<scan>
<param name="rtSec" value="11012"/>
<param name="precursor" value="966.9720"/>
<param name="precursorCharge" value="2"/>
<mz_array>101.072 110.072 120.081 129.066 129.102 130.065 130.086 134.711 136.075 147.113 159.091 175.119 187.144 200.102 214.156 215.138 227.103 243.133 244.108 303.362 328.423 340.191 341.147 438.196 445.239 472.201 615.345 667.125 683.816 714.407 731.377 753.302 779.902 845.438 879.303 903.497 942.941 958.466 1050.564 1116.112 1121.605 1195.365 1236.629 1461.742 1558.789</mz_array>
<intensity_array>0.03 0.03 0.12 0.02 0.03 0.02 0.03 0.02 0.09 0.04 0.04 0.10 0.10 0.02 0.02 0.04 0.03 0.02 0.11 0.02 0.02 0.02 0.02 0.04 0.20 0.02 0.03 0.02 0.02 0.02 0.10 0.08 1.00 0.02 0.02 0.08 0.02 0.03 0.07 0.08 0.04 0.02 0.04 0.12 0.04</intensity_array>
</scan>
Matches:
* WGMPPQDAFTTQWLVR, high
Chemical formula: C90H129N23O23S
Calculated mass: 1931.9352 Da
Mass error: -3.0 ppm
Intensity explained: 65%
Backbone bonds with an ion: 8 of 15
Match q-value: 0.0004
Protein: Chromodomain-helicase-DNA-binding protein 3 (CHD3, Q12873)
Position in protein: 1427-1442
Protein's organism: Homo sapiens
Precursor neutral mass: 1931.929 Da
Matched peaks:
  779.90 y13^2
  1461.74 y12
  120.08 immonium F
  244.11 b2
  731.38 y12^2
  175.12 y1
  903.50 y7
  1050.56 y8
  159.09 immonium W
  1558.79 y13
  1121.61 y9
  1236.63 y10
  438.20 PPQD internal
  958.47 p-17^2
  101.07 immonium Q
  341.15 PQD internal
  472.20 b4
  845.44 y14^2

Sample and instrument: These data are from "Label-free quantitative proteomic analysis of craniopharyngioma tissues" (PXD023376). Species sampled: Homo sapiens. Sample details: material: tumor tissue; clinical group: adamantinomatous craniopharyngioma. Digest: trypsin. Mass spectrometer: Q Exactive Plus. Fragmentation method: HCD.